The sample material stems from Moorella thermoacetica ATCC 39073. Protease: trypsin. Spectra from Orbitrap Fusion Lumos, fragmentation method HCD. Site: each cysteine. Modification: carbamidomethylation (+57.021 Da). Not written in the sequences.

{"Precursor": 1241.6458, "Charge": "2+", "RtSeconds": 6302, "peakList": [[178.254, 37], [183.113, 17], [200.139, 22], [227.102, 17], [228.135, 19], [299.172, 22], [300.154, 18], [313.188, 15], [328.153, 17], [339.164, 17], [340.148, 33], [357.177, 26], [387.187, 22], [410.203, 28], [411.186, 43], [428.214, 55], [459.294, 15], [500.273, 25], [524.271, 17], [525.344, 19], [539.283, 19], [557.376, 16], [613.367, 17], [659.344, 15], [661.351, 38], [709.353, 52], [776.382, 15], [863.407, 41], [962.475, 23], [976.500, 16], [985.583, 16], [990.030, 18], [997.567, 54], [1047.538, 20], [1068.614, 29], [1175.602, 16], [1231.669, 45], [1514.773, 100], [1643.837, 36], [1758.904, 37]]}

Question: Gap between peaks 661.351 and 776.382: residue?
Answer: Gap: 115.031 | Match: aspartate (D) | Residue mass: 115.027

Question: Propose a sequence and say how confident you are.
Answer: QVEAINALEPEIQALSDSDLQAK
Estimated confidence: 90%

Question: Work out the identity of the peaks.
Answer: a2 at 200.139; internal EP at 227.102; b2 at 228.135; internal AIN at 299.172; internal VEA at 300.154; internal IQA at 313.188; b3-H2O at 339.164; b3-NH3 at 340.148; b3 at 357.177; internal ALSD at 387.187; b4-H2O at 410.203; b4-NH3 at 411.186; b4 at 428.214; y4 at 459.294; b5-NH3 at 524.271; internal PEIQA at 539.283; y6 at 661.351; y13 2+ at 709.353; y7 at 776.382; y8 at 863.407; y18-H2O 2+ at 962.475; y9 at 976.500; y10 at 1047.538; y11 at 1175.602; y14 at 1514.773; y15 at 1643.837

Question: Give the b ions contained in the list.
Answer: b2, b3 and b4.

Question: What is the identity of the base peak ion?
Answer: m/z 1514.773 is y14: the last 14 residues (PEIQALSDSDLQAK), charge 1+.

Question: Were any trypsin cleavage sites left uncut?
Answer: No missed sites.